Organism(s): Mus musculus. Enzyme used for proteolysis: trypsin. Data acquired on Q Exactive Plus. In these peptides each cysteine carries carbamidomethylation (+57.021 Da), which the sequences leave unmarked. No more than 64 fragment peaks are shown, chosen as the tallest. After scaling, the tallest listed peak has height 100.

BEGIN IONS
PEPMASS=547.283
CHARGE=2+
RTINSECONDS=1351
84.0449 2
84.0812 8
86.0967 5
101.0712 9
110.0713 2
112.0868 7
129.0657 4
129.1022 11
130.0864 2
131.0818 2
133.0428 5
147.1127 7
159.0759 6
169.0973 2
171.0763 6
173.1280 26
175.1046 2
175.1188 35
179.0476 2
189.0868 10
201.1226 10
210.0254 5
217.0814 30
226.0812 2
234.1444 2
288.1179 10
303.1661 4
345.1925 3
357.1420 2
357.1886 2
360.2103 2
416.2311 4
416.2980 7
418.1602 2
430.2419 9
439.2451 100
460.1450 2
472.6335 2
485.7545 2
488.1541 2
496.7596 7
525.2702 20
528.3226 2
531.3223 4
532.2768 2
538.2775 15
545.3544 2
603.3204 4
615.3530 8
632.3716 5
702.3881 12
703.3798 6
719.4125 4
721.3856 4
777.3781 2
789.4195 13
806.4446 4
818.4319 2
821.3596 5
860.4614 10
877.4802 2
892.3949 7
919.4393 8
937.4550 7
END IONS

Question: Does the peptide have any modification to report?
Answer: None to report.

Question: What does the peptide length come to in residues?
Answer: It contains 10 residues.

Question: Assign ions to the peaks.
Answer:
mz,ion
86.0967,imm(L/I)
112.0868,imm(R-NH3)
131.0818,int. AS-CO
159.0759,int. AS
175.1188,y1
189.0868,a2
217.0814,b2
288.1179,b3
357.1420,b4-H2O
360.2103,y6²⁺
430.2419,y8-H2O²⁺
439.2451,y8²⁺
496.7596,y9²⁺
528.3226,y4-NH3
538.2775,p-H2O²⁺
545.3544,y4
615.3530,y5-NH3
702.3881,y6-NH3
719.4125,y6
789.4195,y7-NH3
806.4446,y7
860.4614,y8-NH3
877.4802,y8
919.4393,b9

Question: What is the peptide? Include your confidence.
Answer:
1. TDASSSTLRR - 99%

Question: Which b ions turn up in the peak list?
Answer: b2, b3 and b9.

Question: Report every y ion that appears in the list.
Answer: y1, y4, y6, y7, y8 and y9.

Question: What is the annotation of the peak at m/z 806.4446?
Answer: That's y7 at m/z 806.4446, in other words the last 7 residues (SSSTLRR), charge 1+.

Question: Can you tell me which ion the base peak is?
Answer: You are looking at y8²⁺ at m/z 439.2451, which corresponds to the last 8 residues (ASSSTLRR), charge 2+.